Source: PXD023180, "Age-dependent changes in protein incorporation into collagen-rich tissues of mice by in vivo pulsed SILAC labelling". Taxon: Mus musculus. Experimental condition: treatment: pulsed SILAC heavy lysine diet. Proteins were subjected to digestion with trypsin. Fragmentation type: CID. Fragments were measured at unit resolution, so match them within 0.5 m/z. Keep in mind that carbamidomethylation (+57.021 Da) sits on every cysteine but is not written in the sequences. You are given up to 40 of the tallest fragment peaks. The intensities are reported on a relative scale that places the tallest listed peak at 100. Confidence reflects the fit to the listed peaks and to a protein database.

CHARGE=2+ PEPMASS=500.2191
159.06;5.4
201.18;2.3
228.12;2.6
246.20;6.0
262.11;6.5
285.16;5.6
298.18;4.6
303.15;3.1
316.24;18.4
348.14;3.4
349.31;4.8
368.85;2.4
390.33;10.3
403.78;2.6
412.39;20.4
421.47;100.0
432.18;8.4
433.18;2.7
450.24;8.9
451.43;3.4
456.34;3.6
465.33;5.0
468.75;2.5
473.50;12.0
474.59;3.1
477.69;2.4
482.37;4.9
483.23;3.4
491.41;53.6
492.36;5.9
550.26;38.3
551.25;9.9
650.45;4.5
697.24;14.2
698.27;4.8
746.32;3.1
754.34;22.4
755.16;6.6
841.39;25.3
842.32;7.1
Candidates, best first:
* SASGFCQSR - 0.99
PTMs: only the fixed ones; Chemical formula: C39H62N14O15S; Calculated monoisotopic mass: 998.4240 Da; Precursor error: -0.3 ppm; Cleavages seen: 6 of 8; Protein's organism: Mus musculus; Neutral mass: 998.424 Da
Annotation:
mz,ion
421.47,y7²⁺
491.41,p-H2O²⁺
550.26,y4
841.39,y7
754.34,y6
412.39,y7-H2O²⁺
697.24,y5
390.33,y3
551.25,y4+i
450.24,b5
432.18,b5-H2O
842.32,y7+i
755.16,y6+i
262.11,y2
246.20,b3
285.16,b4-H2O
159.06,b2
349.31,y5²⁺
698.27,y5+i
451.43,b5+i
303.15,b4
433.18,b5-H2O+i
228.12,b3-H2O